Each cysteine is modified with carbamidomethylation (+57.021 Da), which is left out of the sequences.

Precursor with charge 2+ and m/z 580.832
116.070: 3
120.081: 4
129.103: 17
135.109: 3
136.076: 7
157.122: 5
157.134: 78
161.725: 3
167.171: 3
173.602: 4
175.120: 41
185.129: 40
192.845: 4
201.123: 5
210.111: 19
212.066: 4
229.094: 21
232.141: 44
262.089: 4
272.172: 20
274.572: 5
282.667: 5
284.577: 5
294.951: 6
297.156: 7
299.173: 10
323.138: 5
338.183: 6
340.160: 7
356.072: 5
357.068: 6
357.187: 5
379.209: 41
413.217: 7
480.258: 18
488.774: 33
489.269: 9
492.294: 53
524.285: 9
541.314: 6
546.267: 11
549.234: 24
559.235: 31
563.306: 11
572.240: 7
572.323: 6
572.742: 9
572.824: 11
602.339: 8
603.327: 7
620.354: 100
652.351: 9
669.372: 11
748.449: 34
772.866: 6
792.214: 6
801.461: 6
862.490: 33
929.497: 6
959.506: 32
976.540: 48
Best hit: AINNKQLFGR [0.99]
Intensity explained: 70%
Bond coverage: 8 of 9
From protein: Zinc finger CCHC-type and RNA-binding motif-containing protein 1 (ZCRB1, Q8TBF4)
Order not shown by the fragments: A1-I2
Annotated peaks:
620.35 → y5
157.13 → a2
492.29 → y4
976.54 → y8
232.14 → y2
175.12 → y1
379.21 → y3
185.13 → b2
748.45 → y6
488.77 → y8^2
862.49 → y7
959.51 → y8-NH3
229.09 → NN internal
480.26 → y8-NH3^2
669.37 → b6
299.17 → b3
652.35 → b6-NH3
524.29 → b5-NH3
413.22 → b4
603.33 → y5-NH3
572.32 → p-NH3^2
541.31 → b5
357.19 → NNK internal
120.08 → Imm-F

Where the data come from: The origin of the sample is Homo sapiens. enzyme=trypsin. Ion dissociation was performed by HCD.